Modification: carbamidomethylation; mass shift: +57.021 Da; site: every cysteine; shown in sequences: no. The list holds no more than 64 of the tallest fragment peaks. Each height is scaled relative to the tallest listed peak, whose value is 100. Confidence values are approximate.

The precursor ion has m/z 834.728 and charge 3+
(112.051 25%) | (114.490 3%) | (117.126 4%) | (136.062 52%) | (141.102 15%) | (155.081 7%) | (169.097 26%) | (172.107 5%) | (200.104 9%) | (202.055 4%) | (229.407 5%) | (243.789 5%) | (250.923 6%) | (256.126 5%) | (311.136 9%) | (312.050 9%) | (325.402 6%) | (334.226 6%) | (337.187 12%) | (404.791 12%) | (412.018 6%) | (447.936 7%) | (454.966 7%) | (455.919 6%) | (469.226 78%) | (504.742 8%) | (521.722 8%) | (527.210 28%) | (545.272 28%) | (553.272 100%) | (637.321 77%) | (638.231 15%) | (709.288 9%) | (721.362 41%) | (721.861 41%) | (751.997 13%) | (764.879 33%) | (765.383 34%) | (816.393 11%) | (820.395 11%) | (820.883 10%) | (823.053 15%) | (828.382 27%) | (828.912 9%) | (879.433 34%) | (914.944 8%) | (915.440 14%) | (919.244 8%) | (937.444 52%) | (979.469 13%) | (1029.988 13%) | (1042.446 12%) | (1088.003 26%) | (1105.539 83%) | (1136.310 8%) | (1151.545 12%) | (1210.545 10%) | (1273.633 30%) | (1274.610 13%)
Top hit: QAQDTEATQSPAPAPAPASHGPSER selected as M+1
Assignment confidence: 90%
Molecular formula: C103H161N33O40 | Calculated monoisotopic mass: 2500.1579 Da | Explained intensity: 74% | Backbone bonds with an ion: 13 of 24 | Protein: Ninein-like protein (NINL, Q9Y2I6) | Location: 881-905 | Protein's organism: Homo sapiens | Order not fixed by the main ion series: Q1-A2, Q3-D4, P11-A12, P13-A14, P17-H20, G21-R25
Fragment ions:
- y5, 545.272
- y9, 937.444
- y9^2+, 469.226
- y10^2+, 504.742
- y11, 1105.539
- y11^2+, 553.272
- y13, 1273.633
- y13^2+, 637.321
- y15^2+, 721.362
- y16^2+, 764.879
- y17^2+, 828.912
- y18^2+, 879.433
- y19^2+, 914.944
- y20^2+, 979.469
- y21^2+, 1029.988
- y23^2+, 1151.545
- b2, 200.104
- y17-NH3^2+, 820.395
- b3-NH3, 311.136
- b5-NH3, 527.210
- b10-H2O, 1042.446
- b12-H2O, 1210.545
- a2, 172.107
- prec-H2O^3+, 828.382
- internal-PA-CO, 141.102
- internal-GP, 155.081
- internal-PA, 169.097
- internal-PAPA, 337.187
- y15^2+ 13C, 721.861
- y16^2+ 13C, 765.383
- y19^2+ 13C, 915.440

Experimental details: The sample was obtained from Homo sapiens. The peptides come from proteins digested with trypsin. Fragmentation | HCD.